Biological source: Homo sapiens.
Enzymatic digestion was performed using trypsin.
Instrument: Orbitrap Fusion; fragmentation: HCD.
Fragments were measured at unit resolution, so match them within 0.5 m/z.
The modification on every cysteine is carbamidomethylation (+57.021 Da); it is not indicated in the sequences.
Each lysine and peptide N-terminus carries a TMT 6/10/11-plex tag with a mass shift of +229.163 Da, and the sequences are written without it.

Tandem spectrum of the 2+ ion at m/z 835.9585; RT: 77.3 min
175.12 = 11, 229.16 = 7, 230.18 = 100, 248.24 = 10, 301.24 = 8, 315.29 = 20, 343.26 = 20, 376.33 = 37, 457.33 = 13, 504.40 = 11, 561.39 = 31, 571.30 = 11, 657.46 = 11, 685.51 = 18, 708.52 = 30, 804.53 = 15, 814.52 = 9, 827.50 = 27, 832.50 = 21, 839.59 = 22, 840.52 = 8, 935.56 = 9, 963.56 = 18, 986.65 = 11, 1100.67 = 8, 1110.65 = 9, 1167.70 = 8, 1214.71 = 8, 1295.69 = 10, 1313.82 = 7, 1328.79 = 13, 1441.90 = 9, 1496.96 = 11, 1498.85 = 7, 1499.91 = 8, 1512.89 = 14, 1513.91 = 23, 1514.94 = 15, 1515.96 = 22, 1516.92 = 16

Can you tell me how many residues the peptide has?
10 residues in total.

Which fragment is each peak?
y1 (376.33), y2 (504.40), y3 (561.39), y4 (708.52), y5 (839.59), y6 (986.65), y7 (1100.67), y8 (1214.71), y9 (1328.79), b1 (343.26), b2 (457.33), b3 (571.30), b4 (685.51), b5 (832.50), b6 (963.56), b7 (1110.65), b8 (1167.70), b9 (1295.69), b5-H2O (814.52), a1 (315.29), a4 (657.46), a5 (804.53), a6 (935.56), y5 13C (840.52)

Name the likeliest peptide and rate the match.
LNNNFMFGQK
Match probability: 0.99

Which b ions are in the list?
b1, b2, b3, b4, b5, b6, b7, b8 and b9.

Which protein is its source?
Heterogeneous nuclear ribonucleoprotein L (HNRNPL, P14866), residues 439 to 448.